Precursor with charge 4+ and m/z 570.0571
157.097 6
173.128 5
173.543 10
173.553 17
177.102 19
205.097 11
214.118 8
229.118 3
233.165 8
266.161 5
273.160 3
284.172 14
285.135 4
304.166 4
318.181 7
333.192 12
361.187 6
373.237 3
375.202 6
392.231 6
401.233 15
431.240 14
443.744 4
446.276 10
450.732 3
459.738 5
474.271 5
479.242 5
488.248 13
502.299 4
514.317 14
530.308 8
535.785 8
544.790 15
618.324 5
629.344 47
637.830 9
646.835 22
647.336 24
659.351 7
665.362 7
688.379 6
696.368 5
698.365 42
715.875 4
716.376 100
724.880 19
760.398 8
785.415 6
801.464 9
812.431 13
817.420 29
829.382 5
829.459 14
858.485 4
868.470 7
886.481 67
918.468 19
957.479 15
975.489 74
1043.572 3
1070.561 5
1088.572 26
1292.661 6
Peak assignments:
ion	m/z
int GV	157.097
int GF-28	177.102
int GF	205.097
int GVG	214.118
int LD	229.118
y(2)-18	266.161
y(2)	284.172
int FH	285.135
int VGF	304.166
int GFL	318.181
int GVGF	361.187
a(3)	373.237
int GFLG	375.202
b(3)	401.233
y(3)	431.240
b(8)^2	443.744
y(8)-18^2	450.732
y(8)^2	459.738
y(9)-18^2	479.242
y(9)^2	488.248
b(4)	514.317
y(4)	530.308
y(10)-18^2	535.785
y(10)^2	544.790
y(11)^2	618.324
b(5)	629.344
y(12)-18^2	637.830
y(12)^2	646.835
y(12)^2 13C	647.336
y(5)	659.351
a(6)	688.379
y(13)^2	696.368
b(6)-18	698.365
y(14)-18^2	715.875
b(6)	716.376
y(14)^2	724.880
y(6)	760.398
a(7)	801.464
b(7)-17	812.431
y(7)	817.420
b(7)	829.459
a(8)	858.485
b(8)-18	868.470
b(8)	886.481
y(8)	918.468
y(9)-18	957.479
y(9)	975.489
y(10)-18	1070.561
y(10)	1088.572
y(12)	1292.661
Top candidate: RMILDSLGVGFLGTGTEVFHK
Estimated confidence: 99%
Chemical formula: C103H165N27O29S
Error: +0.3 ppm
Backbone bonds with an ion: 17 of 20
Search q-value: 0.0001
Source protein: Cis-aconitate decarboxylase (Acod1, P54987)
Neutral mass: 2276.199 Da

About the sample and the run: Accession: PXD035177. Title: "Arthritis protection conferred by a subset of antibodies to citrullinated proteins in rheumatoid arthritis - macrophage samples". Source species: Mus musculus. Experimental condition: material: macrophage protein extract; treatment: LPS stimulation overnight; dose: 500 ng/ml LPS; extract: immunoprecipitation with biotinylated monoclonal antibody. The enzyme used for digestion was trypsin. Fragmentation: HCD; instrument: Orbitrap Fusion Lumos.